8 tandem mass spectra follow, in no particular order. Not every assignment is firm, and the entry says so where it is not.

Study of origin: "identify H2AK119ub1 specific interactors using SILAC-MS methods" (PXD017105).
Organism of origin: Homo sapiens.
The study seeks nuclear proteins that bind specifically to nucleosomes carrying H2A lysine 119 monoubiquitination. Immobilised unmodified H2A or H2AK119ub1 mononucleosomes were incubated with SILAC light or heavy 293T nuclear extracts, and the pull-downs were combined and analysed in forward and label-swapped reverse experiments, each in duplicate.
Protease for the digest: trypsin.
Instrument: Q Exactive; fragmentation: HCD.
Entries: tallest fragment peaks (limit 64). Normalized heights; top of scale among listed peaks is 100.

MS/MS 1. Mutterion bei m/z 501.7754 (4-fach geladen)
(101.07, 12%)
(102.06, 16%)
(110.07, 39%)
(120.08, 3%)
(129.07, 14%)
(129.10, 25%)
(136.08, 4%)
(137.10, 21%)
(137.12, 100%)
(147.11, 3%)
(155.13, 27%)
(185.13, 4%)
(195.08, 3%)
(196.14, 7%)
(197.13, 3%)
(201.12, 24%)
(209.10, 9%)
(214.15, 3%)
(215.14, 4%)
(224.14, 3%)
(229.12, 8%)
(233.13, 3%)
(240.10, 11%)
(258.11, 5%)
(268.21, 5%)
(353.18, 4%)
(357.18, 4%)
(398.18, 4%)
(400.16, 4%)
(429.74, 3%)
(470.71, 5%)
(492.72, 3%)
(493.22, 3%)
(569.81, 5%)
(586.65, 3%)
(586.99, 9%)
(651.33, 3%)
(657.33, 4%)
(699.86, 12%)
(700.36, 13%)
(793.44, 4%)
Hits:
#1 VEQLK[Label:13C(6)15N(2)]PYHAHK[Label:13C(6)15N(2)]EEMIK[Label:13C(6)15N(2)]	0.99
Elemental formula: C71[13C]18H142N18[15N]6O25S; Intensity explained: 65%; Backbone bonds with an ion: 9 of 15; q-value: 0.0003
Identified fragments:
101.07 → Q immonium
102.06 → E immonium
110.07 → H immonium
136.08 → Y immonium
137.12 → y1-H2O
155.13 → y1
201.12 → a2
229.12 → b2
268.21 → y2
357.18 → b3
398.18 → int(PYH)
569.81 → y9++
651.33 → y10++
657.33 → y5
699.86 → y11++
700.36 → y11++ M+1
793.44 → y6

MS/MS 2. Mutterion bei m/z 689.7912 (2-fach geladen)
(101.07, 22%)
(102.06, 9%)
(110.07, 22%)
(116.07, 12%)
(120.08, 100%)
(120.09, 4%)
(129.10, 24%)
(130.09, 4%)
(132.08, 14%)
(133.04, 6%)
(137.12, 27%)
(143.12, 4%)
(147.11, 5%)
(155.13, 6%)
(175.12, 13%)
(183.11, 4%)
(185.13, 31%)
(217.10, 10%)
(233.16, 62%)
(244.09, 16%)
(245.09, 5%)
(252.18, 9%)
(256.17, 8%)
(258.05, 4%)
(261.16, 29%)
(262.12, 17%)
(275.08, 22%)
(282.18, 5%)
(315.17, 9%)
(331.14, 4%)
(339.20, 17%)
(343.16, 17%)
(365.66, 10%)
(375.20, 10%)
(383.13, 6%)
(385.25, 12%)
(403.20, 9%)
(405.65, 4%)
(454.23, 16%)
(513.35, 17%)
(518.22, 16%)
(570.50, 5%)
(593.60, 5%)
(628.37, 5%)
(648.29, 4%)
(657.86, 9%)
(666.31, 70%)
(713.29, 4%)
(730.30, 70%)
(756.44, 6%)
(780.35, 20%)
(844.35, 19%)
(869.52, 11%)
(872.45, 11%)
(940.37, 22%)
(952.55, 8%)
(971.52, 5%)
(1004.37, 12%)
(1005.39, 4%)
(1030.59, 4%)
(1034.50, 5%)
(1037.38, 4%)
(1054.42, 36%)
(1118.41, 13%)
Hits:
#1 IFNC[Carbamidomethyl]NPDDM[Oxidation]AR[Label:13C(6)15N(4)]	0.99
Elemental formula: C49[13C]6H85N13[15N]4O20S2; Intensity explained: 56%; Backbone bonds with an ion: 8 of 10; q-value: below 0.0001
Identified fragments:
120.08 → F immonium
133.04 → C(cam) immonium
185.13 → y1
233.16 → a2
256.17 → y2
261.16 → b2
339.20 → y3-CH4SO
365.66 → y6++
375.20 → b3
403.20 → y3
454.23 → y4-CH4SO
518.22 → y4
666.31 → y6-CH4SO
713.29 → y6-NH3
730.30 → y6
780.35 → y7-CH4SO
844.35 → y7
1004.37 → y8
1054.42 → y9-CH4SO
1118.41 → y9

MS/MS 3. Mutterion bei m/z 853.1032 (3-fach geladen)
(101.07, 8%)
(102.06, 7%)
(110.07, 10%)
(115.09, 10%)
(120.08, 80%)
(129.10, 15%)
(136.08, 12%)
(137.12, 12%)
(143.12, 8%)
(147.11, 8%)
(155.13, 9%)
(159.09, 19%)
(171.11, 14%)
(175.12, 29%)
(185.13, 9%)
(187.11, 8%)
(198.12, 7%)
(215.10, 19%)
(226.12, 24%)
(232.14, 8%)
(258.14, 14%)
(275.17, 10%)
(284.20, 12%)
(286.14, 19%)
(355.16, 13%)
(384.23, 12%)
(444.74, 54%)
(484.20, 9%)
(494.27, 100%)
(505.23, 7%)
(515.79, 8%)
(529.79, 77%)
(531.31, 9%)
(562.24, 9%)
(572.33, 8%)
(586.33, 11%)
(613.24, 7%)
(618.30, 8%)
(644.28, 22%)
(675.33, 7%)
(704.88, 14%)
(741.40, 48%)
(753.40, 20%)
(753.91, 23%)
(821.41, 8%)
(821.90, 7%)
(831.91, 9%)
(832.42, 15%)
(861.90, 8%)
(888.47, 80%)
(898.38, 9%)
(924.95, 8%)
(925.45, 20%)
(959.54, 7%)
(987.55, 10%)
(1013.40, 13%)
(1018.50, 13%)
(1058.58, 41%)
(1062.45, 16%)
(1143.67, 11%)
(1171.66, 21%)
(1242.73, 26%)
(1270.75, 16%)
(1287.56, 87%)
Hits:
#1 RNIPPYFVALVPQEEELD[Carbamidomethyl]DQK	0.25
#2 RNIPPYFVALVPQEEELDD[Carbamidomethyl]QK	0.25
#3 RNIPPYFVALVPQEE[Carbamidomethyl]ELDDQK	0.10
#4 RNIPPYFVALVPQEEE[Carbamidomethyl]LDDQK	0.10
Identified fragments for the first candidate:
101.07 → Q immonium
102.06 → E immonium
120.08 → F immonium
129.10 → y1-H2O
136.08 → Y immonium
143.12 → int(VA-CO)
147.11 → y1
171.11 → int(VA)
185.13 → int(AL)
198.12 → int(PQ-CO)
226.12 → int(PQ)
232.14 → b4-H2O++
258.14 → y2-NH3
275.17 → y2
284.20 → int(VAL)
286.14 → int(LD[Carbamidomethyl])
355.16 → int(PQE)
384.23 → b3
444.74 → b7++
484.20 → int(PQEE)
494.27 → b8++
529.79 → b9++
562.24 → y4
586.33 → b10++
613.24 → int(PQEEE)
644.28 → y10++
675.33 → y5
741.40 → b6
888.47 → b7
1058.58 → b9
1062.45 → y8
1143.67 → a10
1171.66 → b10
1287.56 → y10

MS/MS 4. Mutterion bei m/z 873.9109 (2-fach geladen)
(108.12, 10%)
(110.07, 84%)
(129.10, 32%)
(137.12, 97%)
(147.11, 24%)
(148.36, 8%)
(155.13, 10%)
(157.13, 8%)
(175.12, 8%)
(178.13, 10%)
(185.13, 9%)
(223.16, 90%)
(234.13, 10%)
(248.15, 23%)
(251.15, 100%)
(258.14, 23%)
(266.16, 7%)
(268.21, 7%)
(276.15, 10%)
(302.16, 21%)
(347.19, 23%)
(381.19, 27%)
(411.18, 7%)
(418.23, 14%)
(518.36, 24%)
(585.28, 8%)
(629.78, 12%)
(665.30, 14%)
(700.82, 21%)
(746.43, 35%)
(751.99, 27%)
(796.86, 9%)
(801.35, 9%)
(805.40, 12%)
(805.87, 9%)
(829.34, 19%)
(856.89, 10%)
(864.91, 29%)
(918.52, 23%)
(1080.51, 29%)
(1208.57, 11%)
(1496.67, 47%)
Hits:
#1 HLC[Carbamidomethyl]QQLQAEQAAAEK with a sodium ion in place of a proton (+21.982 Da) (unlocalised)	0.90
Identified fragments:
110.07 → H immonium
129.10 → y1-H2O
147.11 → y1
223.16 → a2
251.15 → b2
258.14 → y2-H2O
276.15 → y2
347.19 → y3
411.18 → b3
418.23 → y4
629.78 → b10++
665.30 → b11++
700.82 → b12++
796.86 → y14-NH3++
805.40 → y14++
864.91 → precursor-H2O++
1080.51 → y10
1208.57 → y11
1496.67 → y13

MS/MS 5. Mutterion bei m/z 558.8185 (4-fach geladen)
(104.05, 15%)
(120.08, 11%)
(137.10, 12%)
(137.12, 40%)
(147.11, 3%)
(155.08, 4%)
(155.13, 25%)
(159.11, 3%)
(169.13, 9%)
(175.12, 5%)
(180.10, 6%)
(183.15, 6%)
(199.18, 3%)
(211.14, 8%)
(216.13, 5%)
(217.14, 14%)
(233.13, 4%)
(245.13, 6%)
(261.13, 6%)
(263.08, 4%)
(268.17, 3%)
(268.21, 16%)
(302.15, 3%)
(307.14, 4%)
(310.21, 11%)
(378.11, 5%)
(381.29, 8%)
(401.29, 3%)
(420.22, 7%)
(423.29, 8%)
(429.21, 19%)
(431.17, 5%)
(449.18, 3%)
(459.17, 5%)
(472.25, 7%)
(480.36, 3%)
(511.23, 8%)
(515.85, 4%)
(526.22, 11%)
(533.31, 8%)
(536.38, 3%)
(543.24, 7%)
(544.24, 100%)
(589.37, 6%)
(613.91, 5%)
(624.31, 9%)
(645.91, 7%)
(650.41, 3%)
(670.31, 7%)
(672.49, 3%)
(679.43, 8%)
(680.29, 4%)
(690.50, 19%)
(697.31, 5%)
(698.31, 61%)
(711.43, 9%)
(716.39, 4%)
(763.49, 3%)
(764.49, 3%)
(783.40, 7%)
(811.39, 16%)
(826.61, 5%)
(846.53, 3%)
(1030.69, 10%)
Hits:
#1 R[Label:13C(6)15N(4)]FDDPGLMLM[Oxidation]GFK[Label:13C(6)15N(2)]PLVLLK[Label:13C(6)15N(2)]	0.99
Elemental formula: C85[13C]18H168N16[15N]8O25S2; Intensity explained: 76%; Backbone bonds with an ion: 13 of 18; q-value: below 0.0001
Identified fragments:
104.05 → M immonium
120.08 → F immonium
137.12 → y1-H2O
155.08 → int(PG)
155.13 → y1
183.15 → int(PL-CO)
211.14 → int(PL)
217.14 → int(LM-CO)
233.13 → int(LM[Oxidation]-CO)
245.13 → int(LM)
261.13 → int(LM[Oxidation])
268.17 → int(PGL)
268.21 → y2
302.15 → int(GLM)
310.21 → int(PLV)
381.29 → y3
423.29 → int(PLVL)
429.21 → b3
480.36 → y4
515.85 → y9++
536.38 → int(PLVLL)
544.24 → b4
589.37 → y10++
613.91 → y11-CH4SO++
645.91 → y11++
670.31 → a6
679.43 → y12-CH4SO++
680.29 → b6-H2O
690.50 → y6
698.31 → b6
711.43 → y12++
783.40 → a7
811.39 → b7
826.61 → y7
1030.69 → y9

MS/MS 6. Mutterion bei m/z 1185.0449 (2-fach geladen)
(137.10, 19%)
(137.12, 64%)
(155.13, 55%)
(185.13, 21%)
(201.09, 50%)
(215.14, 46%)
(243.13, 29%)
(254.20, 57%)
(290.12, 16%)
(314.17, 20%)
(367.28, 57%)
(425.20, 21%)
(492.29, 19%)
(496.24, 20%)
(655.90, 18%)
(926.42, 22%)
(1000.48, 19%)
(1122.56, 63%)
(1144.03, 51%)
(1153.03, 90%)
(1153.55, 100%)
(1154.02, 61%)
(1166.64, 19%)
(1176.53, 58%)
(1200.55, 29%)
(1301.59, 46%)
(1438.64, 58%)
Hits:
#1 ELAEAM[Oxidation]AAQHTAESEC[Carbamidomethyl]EQLVK[Label:13C(6)15N(2)]	0.90
Elemental formula: C90[13C]6H157N25[15N]2O38S2; Intensity explained: 59%; Backbone bonds with an ion: 8 of 20; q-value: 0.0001
Identified fragments:
137.12 → y1-H2O
155.13 → y1
185.13 → int(LA)
201.09 → int(AE)
215.14 → a2
243.13 → b2
254.20 → y2
290.12 → int(AM[Oxidation]A)
314.17 → b3
367.28 → y3
425.20 → b4-H2O
496.24 → b5-H2O
1000.48 → y8
1176.53 → precursor-NH3++
1200.55 → y10
1301.59 → y11
1438.64 → b14-H2O

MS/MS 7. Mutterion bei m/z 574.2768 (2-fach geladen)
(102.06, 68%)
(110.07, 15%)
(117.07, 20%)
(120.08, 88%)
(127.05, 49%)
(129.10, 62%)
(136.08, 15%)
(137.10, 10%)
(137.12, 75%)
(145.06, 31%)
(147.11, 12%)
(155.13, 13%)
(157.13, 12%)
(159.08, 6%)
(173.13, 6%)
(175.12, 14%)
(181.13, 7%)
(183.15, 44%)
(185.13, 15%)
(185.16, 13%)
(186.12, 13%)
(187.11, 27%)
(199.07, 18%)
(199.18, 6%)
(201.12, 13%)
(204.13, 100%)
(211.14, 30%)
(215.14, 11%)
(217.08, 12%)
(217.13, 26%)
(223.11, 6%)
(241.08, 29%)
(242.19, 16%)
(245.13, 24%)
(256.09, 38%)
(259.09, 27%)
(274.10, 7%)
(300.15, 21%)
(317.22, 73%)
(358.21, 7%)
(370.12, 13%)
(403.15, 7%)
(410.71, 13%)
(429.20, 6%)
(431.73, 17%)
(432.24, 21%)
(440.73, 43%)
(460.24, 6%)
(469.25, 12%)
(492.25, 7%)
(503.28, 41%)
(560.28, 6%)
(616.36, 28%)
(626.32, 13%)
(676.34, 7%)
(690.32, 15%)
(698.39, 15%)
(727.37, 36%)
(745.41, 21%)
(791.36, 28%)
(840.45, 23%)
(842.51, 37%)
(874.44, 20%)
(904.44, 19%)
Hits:
#1 GSEEELADIK[Carbamidomethyl]	0.75
Identified fragments:
102.06 → E immonium
117.07 → a2
127.05 → b2-H2O
145.06 → b2
186.12 → y1-H2O
187.11 → y1-NH3
204.13 → y1
256.09 → b3-H2O
274.10 → b3
300.15 → int(LAD)
317.22 → y2
403.15 → b4
429.20 → int(ELAD)
432.24 → y3
503.28 → y4
616.36 → y5
745.41 → y6
874.44 → y7

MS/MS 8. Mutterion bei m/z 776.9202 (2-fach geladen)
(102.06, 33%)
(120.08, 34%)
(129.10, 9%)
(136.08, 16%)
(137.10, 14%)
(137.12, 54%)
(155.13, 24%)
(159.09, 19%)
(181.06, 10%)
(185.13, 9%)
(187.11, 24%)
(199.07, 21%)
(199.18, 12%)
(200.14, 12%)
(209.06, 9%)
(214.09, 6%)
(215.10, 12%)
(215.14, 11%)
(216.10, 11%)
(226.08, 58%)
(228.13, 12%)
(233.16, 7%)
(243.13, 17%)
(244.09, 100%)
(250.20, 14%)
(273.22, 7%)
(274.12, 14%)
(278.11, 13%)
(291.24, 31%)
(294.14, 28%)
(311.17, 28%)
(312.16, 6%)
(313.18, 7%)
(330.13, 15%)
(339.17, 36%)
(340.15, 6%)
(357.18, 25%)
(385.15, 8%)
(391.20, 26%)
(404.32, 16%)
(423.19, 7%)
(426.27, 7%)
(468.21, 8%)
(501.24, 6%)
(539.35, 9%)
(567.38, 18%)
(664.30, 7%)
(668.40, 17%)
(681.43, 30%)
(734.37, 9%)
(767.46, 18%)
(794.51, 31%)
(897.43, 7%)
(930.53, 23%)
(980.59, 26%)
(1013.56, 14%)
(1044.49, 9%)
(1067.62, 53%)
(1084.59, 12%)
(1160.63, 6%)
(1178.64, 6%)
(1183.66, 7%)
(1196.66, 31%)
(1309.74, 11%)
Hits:
#1 ENLESWLNYLK[Label:13C(6)15N(2)]K[Label:13C(6)15N(2)]	0.99
Elemental formula: C59[13C]12H109N13[15N]4O21; Intensity explained: 65%; Backbone bonds with an ion: 10 of 11; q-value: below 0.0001
Identified fragments:
102.06 → a1
136.08 → Y immonium
137.12 → y1-H2O
155.13 → y1
159.09 → W immonium
200.14 → int(NL-CO)
215.14 → int(LE-CO)
216.10 → a2
226.08 → b2-H2O
228.13 → int(NL)
243.13 → int(LE)
244.09 → b2
250.20 → int(LK[Label:13C(6)15N(2)])
273.22 → y2-H2O
274.12 → int(SW)
278.11 → int(NY)
291.24 → y2
339.17 → b3-H2O
340.15 → b3-NH3
357.18 → b3
391.20 → int(LNY)
404.32 → y3
468.21 → b4-H2O
501.24 → int(SWLN)
567.38 → y4
681.43 → y5
794.51 → y6
980.59 → y7
1067.62 → y8
1196.66 → y9
1309.74 → y10